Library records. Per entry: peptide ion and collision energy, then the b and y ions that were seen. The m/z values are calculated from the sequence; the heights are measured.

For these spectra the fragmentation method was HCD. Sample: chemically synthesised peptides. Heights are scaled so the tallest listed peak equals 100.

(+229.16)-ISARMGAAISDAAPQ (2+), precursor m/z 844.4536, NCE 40
147.076 / 47 y_1
244.129 / 92 y_2
315.166 / 3 y_3
343.254 / 12 b_1
430.286 / 5 b_2
458.765 / 3 b_7(2+)
494.284 / 6 b_8(2+)
501.323 / 4 b_3
550.826 / 8 b_9(2+)
594.342 / 7 b_10(2+)
651.856 / 100 b_11(2+)
657.424 / 5 b_4
687.374 / 15 b_12(2+)
722.893 / 4 b_13(2+)
987.561 / 4 b_8
1302.704 / 37 b_11
1373.741 / 7 b_12

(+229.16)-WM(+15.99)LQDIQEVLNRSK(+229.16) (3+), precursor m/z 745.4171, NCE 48
310.208 / 8 y_3(2+)
376.276 / 94 y_1
416.250 / 100 b_1
423.772 / 6 y_5(2+)
463.308 / 74 y_2
473.306 / 26 y_6(2+)
537.827 / 2 y_7(2+)
563.285 / 26 b_2
601.856 / 9 y_8(2+)
619.409 / 8 y_3
658.398 / 32 y_9(2+)
676.369 / 9 b_3
733.452 / 9 y_4
779.941 / 4 y_11(2+)
836.483 / 4 y_12(2+)
846.536 / 11 y_5
919.455 / 13 b_5
945.604 / 15 y_6
1074.647 / 11 y_7
1202.705 / 15 y_8
1315.790 / 9 y_9
1430.816 / 6 y_10

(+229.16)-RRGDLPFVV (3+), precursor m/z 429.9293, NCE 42
118.086 / 20 y_1
217.155 / 4 y_2
271.690 / 41 b_2(2+)
300.201 / 7 b_3(2+)
357.714 / 100 b_4(2+)
386.271 / 2 b_1
414.256 / 19 b_5(2+)
462.782 / 25 b_6(2+)
536.317 / 9 b_7(2+)
542.372 / 2 b_2
599.394 / 1 b_3
714.421 / 3 b_4
924.558 / 1 b_6

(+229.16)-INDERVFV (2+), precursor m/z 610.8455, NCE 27
265.155 / 8 y_2
343.254 / 8 b_1
429.238 / 14 b_5(2+)
457.297 / 2 b_2
478.772 / 8 b_6(2+)
520.324 / 6 y_4
552.306 / 13 b_7(2+)
572.324 / 100 b_3
649.367 / 87 y_5
701.367 / 4 b_4
764.394 / 1 y_6
878.437 / 4 y_7

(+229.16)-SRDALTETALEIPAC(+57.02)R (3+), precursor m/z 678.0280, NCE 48
175.119 / 76 y_1
237.155 / 11 b_2(2+)
252.123 / 6 y_4(2+)
294.669 / 79 b_3(2+)
317.202 / 11 b_1
330.187 / 15 b_4(2+)
335.150 / 14 y_2
386.729 / 12 b_5(2+)
406.187 / 20 y_3
437.253 / 19 b_6(2+)
473.303 / 8 b_2
501.775 / 58 b_7(2+)
503.239 / 100 y_4
552.298 / 41 b_8(2+)
587.817 / 32 b_9(2+)
588.330 / 33 b_3
616.324 / 40 y_5
644.359 / 9 b_10(2+)
659.367 / 7 b_4
708.880 / 4 b_11(2+)
745.366 / 20 y_6
772.451 / 7 b_5
858.450 / 11 y_7
873.499 / 5 b_6
929.487 / 6 y_8
1002.542 / 11 b_7
1030.535 / 5 y_9
1103.589 / 6 b_8
1174.627 / 6 b_9
1260.625 / 2 y_11

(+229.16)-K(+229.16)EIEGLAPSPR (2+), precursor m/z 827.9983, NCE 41
175.119 / 59 y_1
272.172 / 39 y_2
359.204 / 14 y_3
456.257 / 52 y_4
508.313 / 80 b_5(2+)
527.294 / 23 y_5
564.855 / 61 b_6(2+)
587.428 / 41 b_1
600.374 / 58 b_7(2+)
697.399 / 100 y_7
716.471 / 52 b_2
826.442 / 19 y_8
829.555 / 25 b_3
939.526 / 48 y_9
958.597 / 42 b_4
1015.619 / 83 b_5
1068.568 / 36 y_10
1128.703 / 73 b_6
1199.740 / 38 b_7
1383.825 / 16 b_9

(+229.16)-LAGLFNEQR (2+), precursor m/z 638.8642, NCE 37
175.119 / 60 y_1
303.178 / 100 y_2
343.254 / 57 b_1
414.291 / 32 b_2
432.220 / 6 y_3
471.313 / 43 b_3
546.263 / 7 y_4
584.397 / 82 b_4
693.331 / 12 y_5
731.465 / 44 b_5
806.416 / 6 y_6
845.508 / 40 b_6
863.437 / 30 y_7
934.474 / 70 y_8
974.551 / 40 b_7

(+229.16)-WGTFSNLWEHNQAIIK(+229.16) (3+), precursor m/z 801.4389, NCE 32
376.276 / 83 y_1
416.250 / 17 b_1
489.360 / 100 y_2
526.824 / 58 y_7(2+)
574.319 / 17 b_3
591.346 / 8 y_8(2+)
602.444 / 75 y_3
673.481 / 92 y_4
684.385 / 17 y_9(2+)
721.387 / 17 b_4
744.367 / 42 b_10(2+)
808.419 / 17 b_5
865.418 / 58 b_12(2+)
900.936 / 42 b_13(2+)
915.582 / 75 y_6
922.462 / 58 b_6
957.478 / 17 b_14(2+)
1035.546 / 75 b_7
1052.641 / 25 y_7
1181.684 / 17 y_8
1221.625 / 33 b_8
1350.668 / 58 b_9

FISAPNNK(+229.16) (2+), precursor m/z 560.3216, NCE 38
261.160 / 28 b_2
348.192 / 16 b_3
351.211 / 69 y_4(2+)
376.276 / 38 y_1
490.319 / 30 y_2
604.362 / 25 y_3
701.414 / 100 y_4
772.451 / 9 y_5
859.484 / 25 y_6

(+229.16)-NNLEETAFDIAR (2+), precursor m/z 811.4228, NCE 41
175.119 / 79 y_1
246.156 / 14 y_2
344.213 / 32 b_1
359.240 / 100 y_3
458.256 / 45 b_2
474.267 / 8 y_4
571.340 / 28 b_3
621.336 / 5 y_5
692.373 / 7 y_6
700.383 / 39 b_4
793.420 / 16 y_7
829.425 / 31 b_5
922.463 / 11 y_8
930.473 / 17 b_6
1001.510 / 13 b_7
1051.505 / 8 y_9
1148.578 / 3 b_8
1164.589 / 5 y_10
1263.605 / 17 b_9
1278.632 / 5 y_11

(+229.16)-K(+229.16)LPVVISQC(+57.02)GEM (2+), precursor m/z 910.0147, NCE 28
150.058 / 2 y_1
279.101 / 3 y_2
336.122 / 1 y_3
496.153 / 33 y_4
554.897 / 54 b_6(2+)
587.428 / 23 b_1
598.413 / 24 b_7(2+)
624.212 / 9 y_5
662.442 / 30 b_8(2+)
700.512 / 38 b_2
711.244 / 14 y_6
742.457 / 41 b_9(2+)
770.968 / 28 b_10(2+)
824.328 / 7 y_7
835.489 / 100 b_11(2+)
896.633 / 23 b_4
923.396 / 4 y_8
995.702 / 32 b_5
1108.786 / 37 b_6
1119.517 / 6 y_10
1195.818 / 14 b_7
1323.876 / 13 b_8

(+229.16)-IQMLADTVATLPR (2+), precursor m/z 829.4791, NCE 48
175.119 / 55 y_1
272.172 / 68 y_2
343.254 / 99 b_1
385.256 / 13 y_3
471.313 / 100 b_2
486.303 / 8 y_4
557.341 / 8 y_5
602.353 / 72 b_3
656.409 / 7 y_6
715.437 / 38 b_4
757.457 / 34 y_7
786.474 / 19 b_5
872.484 / 4 y_8
901.501 / 46 b_6
943.521 / 4 y_9
1002.549 / 12 b_7
1056.605 / 3 y_10

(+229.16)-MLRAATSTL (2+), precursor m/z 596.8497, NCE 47
132.102 / 32 y_1
233.150 / 39 y_2
320.182 / 6 y_3
351.220 / 7 b_4(2+)
361.211 / 100 b_1
386.739 / 9 b_5(2+)
437.263 / 6 b_6(2+)
474.295 / 62 b_2
480.779 / 9 b_7(2+)
531.302 / 7 b_8(2+)
630.396 / 6 b_3
701.433 / 6 b_4
719.405 / 10 y_7
772.470 / 3 b_5
832.489 / 9 y_8
873.518 / 3 b_6